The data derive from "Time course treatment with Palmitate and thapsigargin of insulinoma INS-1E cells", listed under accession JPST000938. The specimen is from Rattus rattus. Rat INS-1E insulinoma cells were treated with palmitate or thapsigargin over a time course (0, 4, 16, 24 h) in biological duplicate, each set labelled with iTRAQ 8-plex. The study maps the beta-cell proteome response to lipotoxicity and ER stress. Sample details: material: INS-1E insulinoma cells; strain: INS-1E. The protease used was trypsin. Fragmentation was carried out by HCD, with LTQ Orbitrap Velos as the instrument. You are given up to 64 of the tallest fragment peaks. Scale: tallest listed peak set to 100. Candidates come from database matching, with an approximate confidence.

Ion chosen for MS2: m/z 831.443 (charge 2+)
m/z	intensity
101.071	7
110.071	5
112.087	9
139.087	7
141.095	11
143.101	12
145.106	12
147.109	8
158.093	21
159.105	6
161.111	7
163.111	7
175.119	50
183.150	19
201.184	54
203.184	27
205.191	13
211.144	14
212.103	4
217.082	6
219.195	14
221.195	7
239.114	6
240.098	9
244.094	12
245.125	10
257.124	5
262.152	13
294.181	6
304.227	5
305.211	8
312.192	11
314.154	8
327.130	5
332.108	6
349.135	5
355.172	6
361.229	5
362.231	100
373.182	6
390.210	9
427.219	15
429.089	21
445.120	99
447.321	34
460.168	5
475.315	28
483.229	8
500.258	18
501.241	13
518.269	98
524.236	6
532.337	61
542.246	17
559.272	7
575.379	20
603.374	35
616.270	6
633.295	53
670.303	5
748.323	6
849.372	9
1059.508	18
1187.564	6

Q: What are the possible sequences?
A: [+304.2054]-GLGAPLTDDQQSR
Match probability: 99%

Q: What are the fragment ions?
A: Q immonium at 101.071; R-NH3 immonium at 112.087; y1-NH3 at 158.093; y1 at 175.119; internal PL-CO at 183.150; internal PL at 211.144; internal TD at 217.082; internal DQ at 244.094; y2-NH3 at 245.125; internal QQ at 257.124; y2 at 262.152; internal PLT-H2O at 294.181; intact tag at 305.211; internal PLT at 312.192; internal TDD at 332.108; b1 at 362.231; y3-NH3 at 373.182; y3 at 390.210; internal PLTD at 427.219; a2 at 447.321; internal TDDQ at 460.168; b2 at 475.315; y4-H2O at 500.258; y4-NH3 at 501.241; y4 at 518.269; b3 at 532.337; internal PLTDD at 542.246; a4 at 575.379; b4 at 603.374; y5-NH3 at 616.270; y5 at 633.295; internal PLTDDQ at 670.303; y6 at 748.323; y7 at 849.372; y9 at 1059.508; y11 at 1187.564

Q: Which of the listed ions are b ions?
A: b1, b2, b3 and b4.

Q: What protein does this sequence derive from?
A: TRIO and F-actin binding protein (Triobp, A0ABK0LC42, Rattus norvegicus), residues 1660 to 1672; it is shared, with other genes numbering 1.